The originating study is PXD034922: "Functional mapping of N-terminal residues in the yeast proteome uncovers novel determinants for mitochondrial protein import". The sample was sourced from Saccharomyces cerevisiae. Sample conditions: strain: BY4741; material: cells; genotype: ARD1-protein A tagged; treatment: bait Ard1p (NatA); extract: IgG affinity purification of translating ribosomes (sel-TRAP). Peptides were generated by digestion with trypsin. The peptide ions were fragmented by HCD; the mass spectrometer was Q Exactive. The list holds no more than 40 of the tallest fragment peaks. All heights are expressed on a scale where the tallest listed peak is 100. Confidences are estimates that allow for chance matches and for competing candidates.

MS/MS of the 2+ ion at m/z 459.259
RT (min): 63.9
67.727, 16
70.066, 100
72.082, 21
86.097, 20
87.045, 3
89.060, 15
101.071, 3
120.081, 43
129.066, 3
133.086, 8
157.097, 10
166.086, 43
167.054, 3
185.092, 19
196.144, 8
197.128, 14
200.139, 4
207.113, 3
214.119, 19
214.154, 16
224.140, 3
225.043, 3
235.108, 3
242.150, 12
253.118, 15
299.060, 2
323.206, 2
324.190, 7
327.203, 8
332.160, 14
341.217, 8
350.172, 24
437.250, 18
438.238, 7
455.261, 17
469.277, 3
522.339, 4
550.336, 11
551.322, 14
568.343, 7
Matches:
- QIVNIPSF (0.99)
Elemental formula: C43H68N10O12; Share of listed intensity explained: 84%; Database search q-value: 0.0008; Precursor neutral mass: 916.503 Da; Termini: one end was not made by the enzyme
Annotated peaks:
* 70.066 = immonium P
* 72.082 = immonium V
* 86.097 = immonium L/I
* 101.071 = a1
* 120.081 = immonium F
* 157.097 = int PS-CO
* 166.086 = y1
* 185.092 = int PS
* 214.119 = int VN
* 214.154 = a2
* 224.140 = b2-H2O
* 235.108 = y2-H2O
* 242.150 = b2
* 253.118 = y2
* 323.206 = b3-H2O
* 324.190 = b3-NH3
* 327.203 = int IVN
* 332.160 = y3-H2O
* 341.217 = b3
* 350.172 = y3
* 437.250 = b4-H2O
* 438.238 = b4-NH3
* 455.261 = b4
* 550.336 = b5-H2O
* 551.322 = b5-NH3
* 568.343 = b5